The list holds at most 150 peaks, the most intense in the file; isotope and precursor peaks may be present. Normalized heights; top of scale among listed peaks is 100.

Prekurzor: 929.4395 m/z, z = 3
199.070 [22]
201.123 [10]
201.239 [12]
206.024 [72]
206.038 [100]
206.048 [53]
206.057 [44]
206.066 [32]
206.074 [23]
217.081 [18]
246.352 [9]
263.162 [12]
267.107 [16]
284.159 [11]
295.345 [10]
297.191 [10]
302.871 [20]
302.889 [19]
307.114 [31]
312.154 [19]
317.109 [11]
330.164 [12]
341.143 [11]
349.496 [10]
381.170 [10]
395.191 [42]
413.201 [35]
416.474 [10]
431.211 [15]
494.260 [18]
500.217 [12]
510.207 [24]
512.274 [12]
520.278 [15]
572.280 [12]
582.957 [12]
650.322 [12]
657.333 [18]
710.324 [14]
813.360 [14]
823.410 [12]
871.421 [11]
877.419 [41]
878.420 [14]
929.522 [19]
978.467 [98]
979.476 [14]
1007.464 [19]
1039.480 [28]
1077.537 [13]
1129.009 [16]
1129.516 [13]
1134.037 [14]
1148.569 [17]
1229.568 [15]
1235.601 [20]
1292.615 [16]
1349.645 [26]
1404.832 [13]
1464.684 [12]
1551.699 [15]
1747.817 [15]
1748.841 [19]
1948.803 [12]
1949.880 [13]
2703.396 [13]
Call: ESITVGWHEPVSN[+0.9840]GGSAVTGYHLEMK (confidence 98%)
Modifications: deamidation on N13
Cleavages seen: 17 of 25
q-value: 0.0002
Protein: Titin (Ttn, A2ASS6)
Species: Mus musculus
Neutral mass: 2785.297 Da
Residues whose order the peaks leave open: E1-S2, G6-W7, H8-E9, P10-V11, G20-Y21, L23-K26
Explained peaks: b2-H2O 199.070, internal-SI 201.123, b2 217.081, internal-HE 267.107, internal-PVS 284.159, b3-H2O 312.154, internal-SN[+0.9840]GG 317.109, b3 330.164, b4-H2O 413.201, b4 431.211, internal-GWHE 510.207, b5-H2O 512.274, y4 520.278, y5 657.333, b13-H2O 2+ 710.324, y7 877.419, y7 iso1 878.420, y8 978.467, y8 iso1 979.476, y19 2+ 1007.464, b9 1039.480, y9 1077.537, y21 2+ 1129.009, y21 2+ iso1 1129.516, y10 1148.569, b11 1235.601, y12 1292.615, y13 1349.645, y14 1464.684, b15 1551.699, y17 1747.817, b20-NH3 1949.880

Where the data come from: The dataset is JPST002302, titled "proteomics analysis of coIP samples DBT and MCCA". The sample comes from Mus musculus. Experimental condition: genotype: wild type; treatment: anti-DBT antibody pull-down. Digestion was done with trypsin. MS2 spectra: HCD, acquired on Q Exactive.